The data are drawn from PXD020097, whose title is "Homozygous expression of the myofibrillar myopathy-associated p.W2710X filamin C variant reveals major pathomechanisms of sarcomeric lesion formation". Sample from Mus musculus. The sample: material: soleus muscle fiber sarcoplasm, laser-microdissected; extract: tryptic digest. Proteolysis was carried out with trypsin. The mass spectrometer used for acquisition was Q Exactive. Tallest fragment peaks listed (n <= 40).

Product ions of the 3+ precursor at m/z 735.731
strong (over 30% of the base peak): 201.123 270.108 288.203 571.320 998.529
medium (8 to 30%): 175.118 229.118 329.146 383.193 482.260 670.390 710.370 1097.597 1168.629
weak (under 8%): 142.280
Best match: DIVPGDIVEVAVGDK[+27.9949]VPADIR
Chance of being right: 0.45
Next best: DIVPGDIVEVAVGDK[+27.9949]VPADLR [0.45]
Precursor neutral mass: 2204.171 Da
Marked peaks for the leading candidate: 175.118 is y1, 201.123 is a2, 229.118 is b2, 270.108 is PGD internal, 288.203 is y2, 329.146 is GDK[+27.9949] internal, 383.193 is PGDI internal, 482.260 is b5, 571.320 is y5, 670.390 is y6, 710.370 is b7, 998.529 is y9, 1097.597 is y10, 1168.629 is y11